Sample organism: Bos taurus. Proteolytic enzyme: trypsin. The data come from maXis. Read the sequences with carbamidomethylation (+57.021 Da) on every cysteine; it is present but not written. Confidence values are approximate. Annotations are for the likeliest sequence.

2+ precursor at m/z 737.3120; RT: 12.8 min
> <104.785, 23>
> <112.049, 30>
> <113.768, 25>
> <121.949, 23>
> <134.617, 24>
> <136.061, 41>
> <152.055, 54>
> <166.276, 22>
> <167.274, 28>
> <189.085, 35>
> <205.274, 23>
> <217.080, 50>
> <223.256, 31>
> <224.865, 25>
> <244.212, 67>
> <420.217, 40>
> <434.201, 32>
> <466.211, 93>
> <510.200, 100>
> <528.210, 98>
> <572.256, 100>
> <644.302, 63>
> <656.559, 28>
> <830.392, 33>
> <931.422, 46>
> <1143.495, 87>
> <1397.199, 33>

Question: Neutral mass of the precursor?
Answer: By the relation M = (m/z − 1.00728) × 2, M is 1472.609 Da.

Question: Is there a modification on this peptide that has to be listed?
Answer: No, none to report.

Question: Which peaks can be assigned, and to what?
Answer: 420.22 -> y4 | 644.30 -> y6 | 830.39 -> y7 | 931.42 -> y8 | 466.21 -> y8^2+ | 1143.50 -> y10 | 572.26 -> y10^2+ | 217.08 -> b2 | 189.09 -> a2

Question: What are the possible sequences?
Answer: SENPDTWSHSTGR
Certainty: very high, 99%
Next best: none found

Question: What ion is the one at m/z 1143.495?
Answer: The peak at m/z 1143.495 comes from y10, that is, the last 10 residues (PDTWSHSTGR), charge 1+.